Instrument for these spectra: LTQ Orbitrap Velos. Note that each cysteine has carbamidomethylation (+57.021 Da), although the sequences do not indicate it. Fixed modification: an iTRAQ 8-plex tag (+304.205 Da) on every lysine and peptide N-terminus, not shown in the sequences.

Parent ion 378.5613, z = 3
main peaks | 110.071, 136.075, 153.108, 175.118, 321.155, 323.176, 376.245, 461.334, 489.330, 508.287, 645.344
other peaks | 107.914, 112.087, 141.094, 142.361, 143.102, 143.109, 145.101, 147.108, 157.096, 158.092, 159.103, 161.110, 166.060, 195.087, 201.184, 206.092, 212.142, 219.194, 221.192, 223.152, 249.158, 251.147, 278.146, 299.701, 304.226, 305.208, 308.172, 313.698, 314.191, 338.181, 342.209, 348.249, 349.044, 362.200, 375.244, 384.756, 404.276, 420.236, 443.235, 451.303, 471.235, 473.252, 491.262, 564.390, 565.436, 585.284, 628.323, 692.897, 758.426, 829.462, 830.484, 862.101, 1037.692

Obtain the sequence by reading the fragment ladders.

The precursor m/z of 378.5613 at charge 3+ translates to a neutral mass of 1132.662 Da.

We read the y series from the C-terminus, starting from water plus a proton (19.018):
y1 175.118: +156.100 = R
y2 338.181: +163.063 = Y
y4 508.287: +170.106 = possibly A + V, or G + L/I
y5 645.344: +137.057 = H
y6 758.426: +113.082 = L/I
MH+ - last y ion: 375.24 = A with the terminal +304.21

b ladder, starting at 1.007 for a proton, read from the N-terminus:
b1 376.245: +375.238 = A with the terminal +304.21
b2 489.330: +113.085 = L/I

Sequence with mass gaps: ALH[gap 170.106]YR. L stands for leucine or isoleucine, which have the same mass.

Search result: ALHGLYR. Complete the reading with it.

GL weighs 170.106, for the gap of 170.106.
Total: 1132.666 Da calculated, 1132.662 Da from the precursor.

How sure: 0.99
Ion assignments:
110.071 imm. H
112.087 imm. R-NH3
136.075 imm. Y
158.092 y1-NH3+
175.118 y1+
195.087 internal-HG
223.152 internal-LH-CO
251.147 internal-LH
305.208 cleaved tag
308.172 internal-LHG
313.698 b3++
321.155 y2-NH3+
323.176 y5++
338.181 y2+
342.209 b4++
348.249 a1+
376.245 b1+
461.334 a2+
471.235 internal-HGLY
489.330 b2+
491.262 y4-NH3+
508.287 y4+
628.323 y5-NH3+
645.344 y5+
758.426 y6+